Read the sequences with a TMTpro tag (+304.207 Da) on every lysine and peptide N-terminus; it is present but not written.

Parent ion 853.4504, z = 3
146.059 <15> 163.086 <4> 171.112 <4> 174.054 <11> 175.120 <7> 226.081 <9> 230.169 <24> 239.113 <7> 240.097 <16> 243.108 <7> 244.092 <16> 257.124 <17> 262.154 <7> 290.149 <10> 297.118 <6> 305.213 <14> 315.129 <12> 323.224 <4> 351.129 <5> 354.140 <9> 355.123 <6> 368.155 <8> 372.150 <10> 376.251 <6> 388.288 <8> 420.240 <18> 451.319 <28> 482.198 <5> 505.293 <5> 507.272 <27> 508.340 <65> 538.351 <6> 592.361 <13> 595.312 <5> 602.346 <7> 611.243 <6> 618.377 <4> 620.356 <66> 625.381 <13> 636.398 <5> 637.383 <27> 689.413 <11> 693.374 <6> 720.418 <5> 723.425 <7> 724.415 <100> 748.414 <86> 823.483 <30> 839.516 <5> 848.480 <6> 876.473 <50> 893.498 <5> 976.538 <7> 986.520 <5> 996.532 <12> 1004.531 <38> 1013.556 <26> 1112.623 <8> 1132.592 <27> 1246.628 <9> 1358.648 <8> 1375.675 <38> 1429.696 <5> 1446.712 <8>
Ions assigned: 171.112: int(AV) | 226.081: int(NE-H2O) | 243.108: int(QN) | 244.092: int(NE) | 257.124: int(QQ) | 262.154: int(VW[Trp->Kynurenin]-CO) | 290.149: int(VW[Trp->Kynurenin]) | 297.118: int(NEA-H2O) | 305.213: whole tag | 315.129: int(NEA) | 354.140: int(QNE-H2O) | 372.150: int(QNE) | 420.240: b1 | 451.319: y1 | 507.272: b2 | 508.340: y2 | 592.361: a3 | 602.346: b3-H2O | 620.356: b3 | 637.383: y3 | 720.418: a4 | 724.415: y4 | 748.414: b4 | 823.483: y5 | 848.480: a5 | 876.473: b5 | 976.538: a6 | 986.520: b6-H2O | 996.532: y6-NH3 | 1004.531: b6 | 1013.556: y6 | 1112.623: y7 | 1132.592: b7 | 1246.628: b8 | 1358.648: b9-NH3 | 1375.675: b9 | 1429.696: b10-NH3 | 1446.712: b10
Best match: DSIQQQQNEAVW[Trp->Kynurenin]VSEGK (confidence 90%)
Mods: oxidation to kynurenine on W12
Molecular formula: C97[13C]14H178N26[15N]4O38
Calculated monoisotopic mass: 2557.3269 Da
Mass error: +0.9 ppm
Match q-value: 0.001
Source protein: Tight junction protein 2 (Tjp2, Q9Z0U1)
Residues whose order the peaks leave open: none

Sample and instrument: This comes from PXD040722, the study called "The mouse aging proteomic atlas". The sample comes from Mus musculus. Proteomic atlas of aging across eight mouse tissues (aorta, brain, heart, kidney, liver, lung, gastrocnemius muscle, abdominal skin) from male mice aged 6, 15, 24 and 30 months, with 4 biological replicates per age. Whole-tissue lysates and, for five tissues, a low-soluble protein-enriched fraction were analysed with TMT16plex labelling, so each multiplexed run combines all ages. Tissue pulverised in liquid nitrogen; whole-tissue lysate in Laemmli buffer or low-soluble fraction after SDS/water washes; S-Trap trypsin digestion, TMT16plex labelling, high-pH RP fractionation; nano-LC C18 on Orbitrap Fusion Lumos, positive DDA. The sample: strain: C57BL/6J; genotype: wild type; mixed in run: ages 6, 15, 24 and 30 months. Digest: trypsin. Tandem mass spectra were obtained on Orbitrap Fusion Lumos.